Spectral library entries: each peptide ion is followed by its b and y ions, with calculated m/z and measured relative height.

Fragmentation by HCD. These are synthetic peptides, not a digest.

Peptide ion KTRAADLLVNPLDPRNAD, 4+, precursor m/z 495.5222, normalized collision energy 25
moz:134.045, abundance:2, ion:y1
moz:205.082, abundance:1, ion:y2
moz:286.643, abundance:4, ion:y5^2
moz:323.534, abundance:1, ion:b9^3
moz:344.156, abundance:1, ion:y6^2
moz:361.549, abundance:5, ion:b10^3
moz:378.722, abundance:1, ion:b7^2
moz:393.900, abundance:3, ion:b11^3
moz:431.594, abundance:1, ion:b12^3
moz:435.264, abundance:11, ion:b8^2
moz:449.225, abundance:8, ion:y8^2
moz:484.798, abundance:15, ion:b9^2
moz:506.246, abundance:1, ion:y9^2
moz:528.325, abundance:1, ion:b5
moz:541.819, abundance:100, ion:b10^2
moz:572.279, abundance:49, ion:y5
moz:590.346, abundance:9, ion:b11^2
moz:616.015, abundance:1, ion:b17^3
moz:646.888, abundance:1, ion:b12^2
moz:687.306, abundance:27, ion:y6
moz:704.401, abundance:2, ion:b13^2
moz:756.436, abundance:1, ion:b7
moz:800.390, abundance:1, ion:y7
moz:869.520, abundance:1, ion:b8
moz:897.442, abundance:2, ion:y8
moz:968.589, abundance:1, ion:b9
moz:1082.632, abundance:1, ion:b10

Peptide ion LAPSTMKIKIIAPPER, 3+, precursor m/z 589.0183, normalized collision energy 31
moz:175.119, abundance:12, ion:y1
moz:185.128, abundance:37, ion:b2
moz:249.637, abundance:27, ion:y4^2
moz:282.181, abundance:1, ion:b3
moz:285.156, abundance:3, ion:y5^2
moz:341.698, abundance:2, ion:y6^2
moz:398.240, abundance:2, ion:y7^2
moz:401.214, abundance:8, ion:y3
moz:462.287, abundance:5, ion:y8^2
moz:485.791, abundance:6, ion:b9^2
moz:498.267, abundance:96, ion:y4
moz:518.829, abundance:1, ion:y9^2
moz:542.333, abundance:35, ion:b10^2
moz:569.304, abundance:65, ion:y5
moz:582.877, abundance:5, ion:y10^2
moz:648.397, abundance:6, ion:y11^2
moz:682.388, abundance:43, ion:y6
moz:698.921, abundance:15, ion:y12^2
moz:729.396, abundance:3, ion:b7
moz:742.437, abundance:32, ion:y13^2
moz:790.963, abundance:100, ion:y14^2
moz:795.472, abundance:22, ion:y7
moz:826.482, abundance:9, ion:y15^2
moz:842.480, abundance:2, ion:b8
moz:923.567, abundance:11, ion:y8
moz:970.575, abundance:3, ion:b9
moz:1036.651, abundance:6, ion:y9
moz:1083.659, abundance:7, ion:b10
moz:1164.746, abundance:2, ion:y10
moz:1295.787, abundance:1, ion:y11

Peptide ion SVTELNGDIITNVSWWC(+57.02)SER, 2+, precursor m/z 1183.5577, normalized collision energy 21
moz:175.119, abundance:12, ion:y1
moz:304.162, abundance:6, ion:y2
moz:391.194, abundance:18, ion:y3
moz:417.198, abundance:7, ion:b4
moz:530.282, abundance:17, ion:b5
moz:551.224, abundance:45, ion:y4
moz:644.325, abundance:16, ion:b6
moz:737.304, abundance:63, ion:y5
moz:816.373, abundance:14, ion:b8
moz:918.920, abundance:6, ion:y15^2
moz:923.383, abundance:30, ion:y6
moz:929.457, abundance:27, ion:b9
moz:975.462, abundance:6, ion:y16^2
moz:1010.415, abundance:100, ion:y7
moz:1042.542, abundance:28, ion:b10
moz:1090.507, abundance:20, ion:y18^2
moz:1109.483, abundance:20, ion:y8
moz:1143.589, abundance:10, ion:b11
moz:1223.526, abundance:32, ion:y9
moz:1324.574, abundance:82, ion:y10
moz:1356.701, abundance:42, ion:b13
moz:1437.658, abundance:47, ion:y11
moz:1550.742, abundance:13, ion:y12
moz:1629.812, abundance:9, ion:b15
moz:1665.769, abundance:11, ion:y13
moz:1722.790, abundance:19, ion:y14
moz:1815.891, abundance:5, ion:b16
moz:1836.833, abundance:15, ion:y15

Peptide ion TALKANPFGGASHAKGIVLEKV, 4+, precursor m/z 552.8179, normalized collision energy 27
moz:118.086, abundance:1, ion:y1
moz:173.092, abundance:11, ion:b2
moz:246.181, abundance:4, ion:y2
moz:286.176, abundance:1, ion:b3
moz:300.179, abundance:1, ion:b6^2
moz:348.706, abundance:18, ion:b7^2
moz:375.224, abundance:1, ion:y3
moz:422.240, abundance:2, ion:b8^2
moz:436.926, abundance:1, ion:y13^3
moz:450.751, abundance:1, ion:b9^2
moz:455.933, abundance:2, ion:y14^3
moz:478.811, abundance:1, ion:y9^2
moz:479.261, abundance:1, ion:b10^2
moz:485.308, abundance:1, ion:b5
moz:488.308, abundance:2, ion:y4
moz:537.307, abundance:13, ion:y16^3
moz:541.298, abundance:1, ion:b17^3
moz:547.340, abundance:1, ion:y10^2
moz:558.296, abundance:1, ion:b12^2
moz:587.376, abundance:2, ion:y5
moz:590.856, abundance:2, ion:y11^2
moz:599.351, abundance:29, ion:b6
moz:612.016, abundance:1, ion:b19^3
moz:626.375, abundance:2, ion:y12^2
moz:641.699, abundance:3, ion:y19^3
moz:654.885, abundance:12, ion:y13^2
moz:679.393, abundance:27, ion:y20^3
moz:683.396, abundance:100, ion:y14^2
moz:696.404, abundance:2, ion:b7
moz:697.729, abundance:2, ion:b21^3
moz:703.072, abundance:8, ion:y21^3
moz:756.930, abundance:8, ion:y15^2
moz:805.457, abundance:4, ion:y16^2
moz:811.444, abundance:1, ion:b17^2
moz:843.472, abundance:1, ion:b8
moz:862.478, abundance:1, ion:y17^2
moz:885.577, abundance:1, ion:y8
moz:897.997, abundance:2, ion:y18^2
moz:956.614, abundance:1, ion:y9

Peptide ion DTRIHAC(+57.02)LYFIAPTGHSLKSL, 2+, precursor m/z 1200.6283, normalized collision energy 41
moz:110.071, abundance:100, ion:imm. H
moz:217.082, abundance:5, ion:b2
moz:347.229, abundance:14, ion:y3
moz:373.183, abundance:21, ion:b3
moz:486.267, abundance:5, ion:b4
moz:623.326, abundance:14, ion:b5
moz:639.308, abundance:27, ion:b10^2
moz:694.363, abundance:6, ion:b6
moz:695.850, abundance:10, ion:b11^2
moz:741.425, abundance:4, ion:y7
moz:854.394, abundance:7, ion:b7
moz:967.478, abundance:8, ion:b8
moz:1130.541, abundance:15, ion:b9
moz:1277.609, abundance:17, ion:b10
moz:1390.694, abundance:13, ion:b11
moz:1461.731, abundance:10, ion:b12

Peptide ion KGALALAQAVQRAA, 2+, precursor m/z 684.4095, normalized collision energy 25
moz:161.092, abundance:28, ion:y2
moz:186.124, abundance:11, ion:b2
moz:257.161, abundance:18, ion:b3
moz:317.193, abundance:23, ion:y3
moz:370.245, abundance:34, ion:b4
moz:441.282, abundance:58, ion:b5
moz:445.252, abundance:24, ion:y4
moz:544.320, abundance:18, ion:y5
moz:554.366, abundance:48, ion:b6
moz:604.367, abundance:64, ion:b12^2
moz:615.357, abundance:23, ion:y6
moz:625.403, abundance:41, ion:b7
moz:743.416, abundance:65, ion:y7
moz:814.453, abundance:100, ion:y8
moz:824.499, abundance:25, ion:b9
moz:923.567, abundance:25, ion:b10
moz:927.537, abundance:77, ion:y9
moz:998.574, abundance:52, ion:y10
moz:1051.626, abundance:19, ion:b11
moz:1239.717, abundance:38, ion:y13